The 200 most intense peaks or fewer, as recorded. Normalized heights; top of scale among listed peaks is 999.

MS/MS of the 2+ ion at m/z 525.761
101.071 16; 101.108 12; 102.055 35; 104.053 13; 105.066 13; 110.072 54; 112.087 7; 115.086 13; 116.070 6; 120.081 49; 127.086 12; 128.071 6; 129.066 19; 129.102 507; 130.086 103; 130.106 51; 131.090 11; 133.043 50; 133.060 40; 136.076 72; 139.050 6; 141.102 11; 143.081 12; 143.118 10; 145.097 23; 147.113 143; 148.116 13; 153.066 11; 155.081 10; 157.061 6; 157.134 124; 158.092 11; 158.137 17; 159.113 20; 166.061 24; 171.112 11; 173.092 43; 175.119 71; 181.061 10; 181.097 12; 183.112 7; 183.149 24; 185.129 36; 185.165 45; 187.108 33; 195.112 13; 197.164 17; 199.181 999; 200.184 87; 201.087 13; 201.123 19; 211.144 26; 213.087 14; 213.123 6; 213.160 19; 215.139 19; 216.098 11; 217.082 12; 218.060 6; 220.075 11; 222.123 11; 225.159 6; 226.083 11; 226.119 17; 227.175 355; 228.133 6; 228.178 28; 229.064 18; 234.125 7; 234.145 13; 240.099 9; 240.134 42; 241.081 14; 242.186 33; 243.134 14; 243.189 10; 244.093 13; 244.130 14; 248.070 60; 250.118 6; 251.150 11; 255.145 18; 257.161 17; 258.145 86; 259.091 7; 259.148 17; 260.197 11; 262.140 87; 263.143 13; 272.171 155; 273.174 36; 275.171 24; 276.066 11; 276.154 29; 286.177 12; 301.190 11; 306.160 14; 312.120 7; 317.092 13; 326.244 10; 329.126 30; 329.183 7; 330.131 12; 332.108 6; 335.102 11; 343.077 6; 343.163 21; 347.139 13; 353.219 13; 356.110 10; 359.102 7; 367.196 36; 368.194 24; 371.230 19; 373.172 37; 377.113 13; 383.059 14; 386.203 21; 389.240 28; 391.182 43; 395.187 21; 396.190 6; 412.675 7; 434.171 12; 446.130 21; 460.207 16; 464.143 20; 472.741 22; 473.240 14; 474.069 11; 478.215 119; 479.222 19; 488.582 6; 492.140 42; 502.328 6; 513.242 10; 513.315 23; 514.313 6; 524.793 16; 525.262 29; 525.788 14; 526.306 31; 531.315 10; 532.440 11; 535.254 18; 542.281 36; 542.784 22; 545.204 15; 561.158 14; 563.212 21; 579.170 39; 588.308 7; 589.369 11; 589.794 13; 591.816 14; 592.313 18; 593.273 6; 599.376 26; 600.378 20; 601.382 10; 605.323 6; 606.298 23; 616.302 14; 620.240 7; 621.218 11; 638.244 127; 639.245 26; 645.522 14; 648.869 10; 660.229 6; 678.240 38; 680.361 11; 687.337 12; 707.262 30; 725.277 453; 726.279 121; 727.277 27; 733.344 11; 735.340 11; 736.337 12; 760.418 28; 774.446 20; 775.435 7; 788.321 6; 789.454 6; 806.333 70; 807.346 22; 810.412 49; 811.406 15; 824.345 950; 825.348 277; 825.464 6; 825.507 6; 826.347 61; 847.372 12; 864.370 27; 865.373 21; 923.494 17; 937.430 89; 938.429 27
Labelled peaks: 147.113 y1, 262.140 y2, 391.182 y3, 478.215 y4, 638.244 y5, 725.277 y6, 824.345 y7, 412.675 y7^2+, 937.430 y8, 227.175 b2, 326.244 b3, 129.102 y1-H2O, 130.086 y1-NH3, 244.130 y2-H2O, 373.172 y3-H2O, 460.207 y4-H2O, 620.240 y5-H2O, 621.218 y5-NH3, 707.262 y6-H2O, 806.333 y7-H2O, 199.181 a2, 159.113 internal VS-CO, 185.165 internal IV-CO, 187.108 internal VS, 213.160 internal IV, 217.082 internal SE, 220.075 internal SC[Carbamidomethyl]-CO, 248.070 internal SC[Carbamidomethyl], 317.092 internal SC[Carbamidomethyl]S-H2O, 329.126 internal VSC[Carbamidomethyl]-H2O, 332.108 internal SED, 335.102 internal SC[Carbamidomethyl]S, 347.139 internal VSC[Carbamidomethyl], 359.102 internal C[Carbamidomethyl]SE-H2O, 377.113 internal C[Carbamidomethyl]SE, 434.171 internal VSC[Carbamidomethyl]S, 464.143 internal SC[Carbamidomethyl]SE, 492.140 internal C[Carbamidomethyl]SED, 101.108 imm(K), 102.055 imm(E), 133.043 imm(C(cam)), 130.106 y1-H2O isotope, 131.090 y1-NH3 isotope, 148.116 y1 isotope, 200.184 a2 isotope, 228.178 b2 isotope, 263.143 y2 isotope, 330.131 internal VSC[Carbamidomethyl]-H2O isotope, 479.222 y4 isotope, 639.245 y5 isotope, 726.279 y6 isotope, 727.277 y6 2nd isotope, 825.348 y7 isotope, 826.347 y7 2nd isotope, 938.429 y8 isotope
Proposed sequence: LIVSC[Carbamidomethyl]SEDK
Confidence: 0.99
Modified residues: carbamidomethylation on C5
Theoretical neutral mass: 1049.5063 Da
Matched intensity: 66%
Cleavages seen: 8 of 8
Protein's organism: Homo sapiens
Neutral mass: 1049.507 Da
Stretches of unproven order: none

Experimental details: The sample material stems from Homo sapiens. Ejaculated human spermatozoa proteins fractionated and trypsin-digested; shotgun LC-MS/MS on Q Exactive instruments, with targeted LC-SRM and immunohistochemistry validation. The enzyme used for digestion was trypsin. The technique used to fragment the peptides was HCD.